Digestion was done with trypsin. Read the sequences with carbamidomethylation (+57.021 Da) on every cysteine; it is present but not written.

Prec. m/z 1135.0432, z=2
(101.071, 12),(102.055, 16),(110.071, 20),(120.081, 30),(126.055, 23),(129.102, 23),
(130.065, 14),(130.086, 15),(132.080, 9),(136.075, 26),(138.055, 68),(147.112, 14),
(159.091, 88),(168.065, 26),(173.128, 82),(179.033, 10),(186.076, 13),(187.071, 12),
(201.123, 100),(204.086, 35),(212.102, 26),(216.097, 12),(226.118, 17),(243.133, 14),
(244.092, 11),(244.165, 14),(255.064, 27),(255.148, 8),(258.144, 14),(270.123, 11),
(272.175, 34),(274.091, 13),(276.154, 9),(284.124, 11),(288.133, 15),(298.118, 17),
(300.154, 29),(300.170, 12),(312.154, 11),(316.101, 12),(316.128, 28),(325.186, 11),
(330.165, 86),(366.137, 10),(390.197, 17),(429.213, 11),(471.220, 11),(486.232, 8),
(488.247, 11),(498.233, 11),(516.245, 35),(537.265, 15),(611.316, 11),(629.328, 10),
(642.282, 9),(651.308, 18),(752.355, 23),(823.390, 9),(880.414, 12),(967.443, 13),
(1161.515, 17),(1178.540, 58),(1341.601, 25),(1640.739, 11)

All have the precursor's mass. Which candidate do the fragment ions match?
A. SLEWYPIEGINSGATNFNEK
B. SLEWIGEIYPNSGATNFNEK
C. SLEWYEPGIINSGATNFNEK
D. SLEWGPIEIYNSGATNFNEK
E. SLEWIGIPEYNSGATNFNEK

Option B. b and y ions matched to peaks: 12 for A, 16 for B, 12 for C, 12 for D and 14 for E.

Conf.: confident
Marked peaks: [(201.12, "b2"), (159.09, "imm. W"), (330.17, "b3"), (173.13, "a2"), (1178.54, "y11"), (516.25, "b4"), (272.18, "int. WI-CO"), (120.08, "imm. F"), (300.15, "int. IGE"), (316.13, "int. EW"), (212.10, "int. PN"), (136.08, "imm. Y"), (1341.60, "y12"), (129.10, "y1-H2O"), (752.36, "y6"), (651.31, "y5"), (1161.52, "y11-NH3"), (390.20, "y3"), (298.12, "int. EW-H2O"), (102.06, "imm. E"), (130.09, "y1-NH3"), (537.27, "y4"), (288.13, "int. EW-CO"), (243.13, "int. LE"), (258.14, "y2-H2O"), (147.11, "y1"), (967.44, "y9"), (300.17, "int. WI"), (187.07, "int. GE"), (880.41, "y8"), (216.10, "int. TN"), (611.32, "b5-H2O"), (488.25, "a4"), (312.15, "b3-H2O"), (1640.74, "y15"), (244.09, "int. NE"), (498.23, "b4-H2O"), (429.21, "int. LEW"), (629.33, "b5"), (823.39, "y7"), (276.15, "y2"), (486.23, "int. EWIG")]